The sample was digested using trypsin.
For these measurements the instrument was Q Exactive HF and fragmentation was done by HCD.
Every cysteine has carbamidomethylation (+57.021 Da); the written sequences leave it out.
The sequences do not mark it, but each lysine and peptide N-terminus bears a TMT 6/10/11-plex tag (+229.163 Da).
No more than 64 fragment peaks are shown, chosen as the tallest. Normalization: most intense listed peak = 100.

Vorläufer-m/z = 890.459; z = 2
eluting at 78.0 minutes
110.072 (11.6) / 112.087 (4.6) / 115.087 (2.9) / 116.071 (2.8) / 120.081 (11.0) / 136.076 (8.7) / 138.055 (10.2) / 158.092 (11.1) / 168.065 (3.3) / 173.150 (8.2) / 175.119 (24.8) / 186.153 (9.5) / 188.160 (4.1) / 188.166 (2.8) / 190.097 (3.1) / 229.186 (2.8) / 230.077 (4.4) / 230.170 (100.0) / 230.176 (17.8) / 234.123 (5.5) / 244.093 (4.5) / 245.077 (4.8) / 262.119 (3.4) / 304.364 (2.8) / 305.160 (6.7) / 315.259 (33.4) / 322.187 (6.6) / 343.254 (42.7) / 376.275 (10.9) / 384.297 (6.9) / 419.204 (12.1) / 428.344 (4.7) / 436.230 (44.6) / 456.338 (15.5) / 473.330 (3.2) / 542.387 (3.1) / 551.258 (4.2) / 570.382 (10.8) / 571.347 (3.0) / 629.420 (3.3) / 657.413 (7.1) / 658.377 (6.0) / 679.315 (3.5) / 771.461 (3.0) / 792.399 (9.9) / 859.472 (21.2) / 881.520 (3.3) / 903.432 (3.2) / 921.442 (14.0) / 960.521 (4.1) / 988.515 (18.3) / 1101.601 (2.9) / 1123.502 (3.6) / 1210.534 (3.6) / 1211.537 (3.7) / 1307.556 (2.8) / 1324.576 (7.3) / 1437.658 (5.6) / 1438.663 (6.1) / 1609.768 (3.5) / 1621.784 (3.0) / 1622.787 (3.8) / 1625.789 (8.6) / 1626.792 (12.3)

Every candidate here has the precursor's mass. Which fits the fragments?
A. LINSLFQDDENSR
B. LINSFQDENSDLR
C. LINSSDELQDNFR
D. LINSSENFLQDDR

Answer: C
b and y ions matched: 9 for A, 9 for B, 18 for C and 9 for D.

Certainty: confident, 99%
Peak identities:
230.170: whole tag
436.230: y3+
343.254: b1+
315.259: a1+
175.119: y1+
859.472: b6+
988.515: b7+
456.338: b2+
921.442: y7+
419.204: y3-NH3+
158.092: y1-NH3+
120.081: immonium F
570.382: b3+
792.399: y6+
1324.576: y11+
657.413: b4+
305.160: y2-NH3+
322.187: y2+
1438.663: y12+ isotope
1437.658: y12+
234.123: int. NF-CO
245.077: int. DE
428.344: a2+
112.087: immonium R-NH3
244.093: int. QD
230.077: int. DN
551.258: y4+
960.521: a7+
1211.537: y10+ isotope
1210.534: y10+
1123.502: y9+
679.315: y5+
262.119: int. NF
629.420: a4+
903.432: y7-H2O+
542.387: a3+
1101.601: b8+
1307.556: y11-NH3+